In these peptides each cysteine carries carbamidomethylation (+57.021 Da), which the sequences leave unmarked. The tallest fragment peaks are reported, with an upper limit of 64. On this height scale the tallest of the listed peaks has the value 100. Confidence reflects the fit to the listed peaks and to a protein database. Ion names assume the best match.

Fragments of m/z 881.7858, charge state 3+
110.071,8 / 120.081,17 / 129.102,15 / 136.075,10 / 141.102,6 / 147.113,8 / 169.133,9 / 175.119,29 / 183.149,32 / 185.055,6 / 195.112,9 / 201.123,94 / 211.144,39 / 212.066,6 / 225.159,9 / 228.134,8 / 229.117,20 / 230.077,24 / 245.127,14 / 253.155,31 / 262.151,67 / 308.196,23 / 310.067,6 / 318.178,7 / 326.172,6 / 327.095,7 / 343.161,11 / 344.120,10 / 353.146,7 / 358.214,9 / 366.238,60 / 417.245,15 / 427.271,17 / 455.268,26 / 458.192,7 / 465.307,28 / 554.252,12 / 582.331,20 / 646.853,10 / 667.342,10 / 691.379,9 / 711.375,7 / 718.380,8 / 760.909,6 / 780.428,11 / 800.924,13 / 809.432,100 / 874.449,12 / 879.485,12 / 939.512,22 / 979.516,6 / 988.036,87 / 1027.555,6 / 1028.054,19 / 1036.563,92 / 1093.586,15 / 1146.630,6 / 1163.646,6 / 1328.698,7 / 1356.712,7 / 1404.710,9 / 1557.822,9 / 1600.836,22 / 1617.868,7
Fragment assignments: 175.119: y1 +R; 262.151: y2 +S; 554.252: y4 +YE; 667.342: y5 +I; 780.428: y6 +L; 879.485: y7 +V; 1163.646: y9 +QR; 582.331: y9++; 646.853: y10++ +E; 711.375: y11++ +E; 760.909: y12++ +V; 1617.868: y13 +P; 809.432: y13++; 939.512: y15++ +LF; 988.036: y16++ +P; 1036.563: y17++ +P; 1093.586: y18++ +N; 229.117: b2 +DI; 343.161: b3 +N; 458.192: b4 +D; 245.127: y2-NH3; 1146.630: y9-NH3; 1404.710: y11-NH3; 1600.836: y13-NH3; 800.924: y13-NH3++; 874.449: y14-NH3++; 979.516: y16-NH3++; 1027.555: y17-H2O++; 1028.054: y17-NH3++; 201.123: a2; 183.149: internal PL-CO; 195.112: internal PP; 211.144: internal PL; 228.134: internal IN; 230.077: internal ND; 308.196: internal PPL; 326.172: internal PVE; 344.120: internal NDN; 358.214: internal PLF; 455.268: internal PPLF; 120.081: Imm-F; 136.075: Imm-Y
Plausible peptides:
#1 DINDNPPLFPVEEQRVLIYESR (prob. 0.99)
Elemental formula: C118H183N31O38; Calculated mass: 2642.3340 Da; Error: +0.6 ppm; Intensity explained: 77%; Cleavages seen: 17 of 21; Residues the ladder does not order: D1-I2, L8-F9, Q14-R15, Y19-E20

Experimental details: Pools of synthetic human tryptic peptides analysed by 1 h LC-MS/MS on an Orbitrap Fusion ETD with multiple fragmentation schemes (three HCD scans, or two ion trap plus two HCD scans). Experimental condition: run type: standard. Fragmentation technique: HCD. The sample consists of synthetic peptides.